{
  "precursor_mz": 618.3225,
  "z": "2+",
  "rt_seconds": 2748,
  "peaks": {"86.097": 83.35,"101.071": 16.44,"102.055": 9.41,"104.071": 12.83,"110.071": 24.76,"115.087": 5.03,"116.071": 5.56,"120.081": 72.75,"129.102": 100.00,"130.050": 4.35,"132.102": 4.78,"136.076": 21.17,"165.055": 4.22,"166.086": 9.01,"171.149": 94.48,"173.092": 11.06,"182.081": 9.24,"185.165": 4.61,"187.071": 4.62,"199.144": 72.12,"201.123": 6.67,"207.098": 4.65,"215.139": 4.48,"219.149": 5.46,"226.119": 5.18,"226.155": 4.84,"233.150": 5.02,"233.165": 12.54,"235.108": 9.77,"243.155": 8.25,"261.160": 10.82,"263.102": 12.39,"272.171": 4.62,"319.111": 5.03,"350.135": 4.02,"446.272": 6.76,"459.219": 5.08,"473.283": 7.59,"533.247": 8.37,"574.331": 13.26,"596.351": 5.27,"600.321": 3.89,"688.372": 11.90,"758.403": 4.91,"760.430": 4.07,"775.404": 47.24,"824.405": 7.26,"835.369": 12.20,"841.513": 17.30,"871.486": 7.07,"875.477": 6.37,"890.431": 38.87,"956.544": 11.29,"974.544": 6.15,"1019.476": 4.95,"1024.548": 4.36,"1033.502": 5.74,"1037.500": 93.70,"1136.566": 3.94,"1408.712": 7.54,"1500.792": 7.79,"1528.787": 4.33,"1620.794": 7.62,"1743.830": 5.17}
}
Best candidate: VVFDSNTNRIA
ID confidence: high
Modifications: none
Calculated mass: 1234.6306 Da
Precursor error: -0.1 ppm
Matched intensity: 55%
Bonds covered: 8 of 10
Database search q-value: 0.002
Protein match: CMRF35-like molecule 8 (CD300A, Q9UGN4)
Protein's organism: Homo sapiens
Measured neutral mass: 1234.630 Da
What each peak is: {"171.149": "a2+", "1037.500": "y9+", "86.097": "Imm-L/I", "120.081": "Imm-F", "199.144": "b2+", "775.404": "y7+", "890.431": "y8+", "574.331": "y5+", "263.102": "internal FD", "688.372": "y6+", "235.108": "internal FD-CO", "473.283": "y4+", "1033.502": "b9+", "350.135": "internal FDS", "1136.566": "y10+"}

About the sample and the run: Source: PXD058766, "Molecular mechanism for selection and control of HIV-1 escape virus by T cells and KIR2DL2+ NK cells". Organisms in this study: Homo sapiens and Human immunodeficiency virus 1. HLA class I-peptide complexes immunoprecipitated with W6/32 from infected cells, acid-eluted, RP-HPLC pre-fractionated into odd/even pools; nanoLC C18 60 min gradient, Q Exactive HF-X DDA, HCD. Recorded for this sample: strain: CD4.221-C*12:02; material: B lymphoblastoid cells; treatment: HIV-1 NL4-3 PolV472A infection; genotype: virus Pol V472A mutant; time: 3 days post infection; extract: HLA class I peptides (W6/32 immunoprecipitation); fraction: odd fraction pool. Protease: none.